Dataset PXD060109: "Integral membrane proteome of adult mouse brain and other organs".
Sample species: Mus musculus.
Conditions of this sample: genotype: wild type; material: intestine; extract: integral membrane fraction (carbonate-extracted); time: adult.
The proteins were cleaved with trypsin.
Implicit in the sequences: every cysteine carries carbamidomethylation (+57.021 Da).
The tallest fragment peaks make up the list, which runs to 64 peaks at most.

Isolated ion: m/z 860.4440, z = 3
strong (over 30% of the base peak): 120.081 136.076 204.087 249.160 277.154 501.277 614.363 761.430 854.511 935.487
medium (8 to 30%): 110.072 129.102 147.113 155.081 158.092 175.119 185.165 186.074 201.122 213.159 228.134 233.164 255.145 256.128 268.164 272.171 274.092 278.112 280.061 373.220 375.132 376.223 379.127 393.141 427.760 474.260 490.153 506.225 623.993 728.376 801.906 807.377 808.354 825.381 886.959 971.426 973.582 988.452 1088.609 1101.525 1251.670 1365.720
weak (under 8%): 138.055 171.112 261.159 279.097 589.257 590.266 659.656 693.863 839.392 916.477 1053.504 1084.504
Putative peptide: LYVYNDGYLLNYDLVFLQTPR, 99%
Elemental formula: C123H179N27O34 | Intensity explained: 58% | Species: Mus musculus
Ion assignments:
| m/z | ion |
|---|---|
| 120.081 | immonium F |
| 136.076 | immonium Y |
| 158.092 | y1-NH3+ |
| 175.119 | y1+ |
| 185.165 | int. LV-CO |
| 213.159 | int. LV |
| 228.134 | int. LN |
| 233.164 | int. FL-CO |
| 249.160 | a2+ |
| 255.145 | y2-NH3+ |
| 261.159 | int. FL |
| 272.171 | y2+ |
| 277.154 | b2+ |
| 278.112 | int. YN |
| 279.097 | int. YD |
| 373.220 | y3+ |
| 376.223 | b3+ |
| 393.141 | int. YND |
| 501.277 | y4+ |
| 506.225 | int. LNYD |
| 614.363 | y5+ |
| 761.430 | y6+ |
| 808.354 | b7-NH3+ |
| 825.381 | b7+ |
| 973.582 | y8+ |
| 1084.504 | b9-NH3+ |
| 1088.609 | y9+ |
| 1101.525 | b9+ |
| 1251.670 | y10+ |
| 1365.720 | y11+ |